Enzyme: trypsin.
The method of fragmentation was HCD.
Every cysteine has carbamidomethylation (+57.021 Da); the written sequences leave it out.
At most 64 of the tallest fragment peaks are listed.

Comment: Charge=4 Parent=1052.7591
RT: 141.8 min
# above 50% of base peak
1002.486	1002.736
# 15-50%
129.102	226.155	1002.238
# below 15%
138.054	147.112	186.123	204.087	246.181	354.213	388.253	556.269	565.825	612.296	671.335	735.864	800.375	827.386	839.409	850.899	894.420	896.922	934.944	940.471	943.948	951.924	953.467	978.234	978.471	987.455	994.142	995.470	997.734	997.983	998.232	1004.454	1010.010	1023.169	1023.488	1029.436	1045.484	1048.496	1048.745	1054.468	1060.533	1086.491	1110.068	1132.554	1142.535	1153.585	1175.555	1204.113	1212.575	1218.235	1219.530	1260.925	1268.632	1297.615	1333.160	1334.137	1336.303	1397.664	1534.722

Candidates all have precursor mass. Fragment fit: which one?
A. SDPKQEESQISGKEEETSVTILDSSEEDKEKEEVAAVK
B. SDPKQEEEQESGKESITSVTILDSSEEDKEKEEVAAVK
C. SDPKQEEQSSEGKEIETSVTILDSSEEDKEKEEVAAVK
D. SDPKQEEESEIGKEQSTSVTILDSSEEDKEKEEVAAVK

The answer is A.

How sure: confident, 99%
Peak identities: y1-H2O 129.102; y1 147.112; y2 246.181; internal PKQ 354.213; y4 388.253; b5 556.269; y10(2+) 565.825; internal PKQEE 612.296; y15(2+) 839.409; y16(2+) 896.922; b17(2+) 951.924; y17(2+) 953.467; y36(4+) 1002.238; y36(4+) iso1 1002.486; y36(4+) iso2 1002.736; y18(2+) 1010.010; b9 1029.436; p-NH3(4+) 1048.496; p-NH3(4+) iso1 1048.745; y19(2+) 1060.533; b20-H2O(2+) 1086.491; y20(2+) 1110.068; b10 1142.535; y21(2+) 1153.585; y22(2+) 1204.113; y33(3+) 1218.235; y34(3+) 1260.925; y23(2+) 1268.632; y24(2+) 1333.160; y25(2+) 1397.664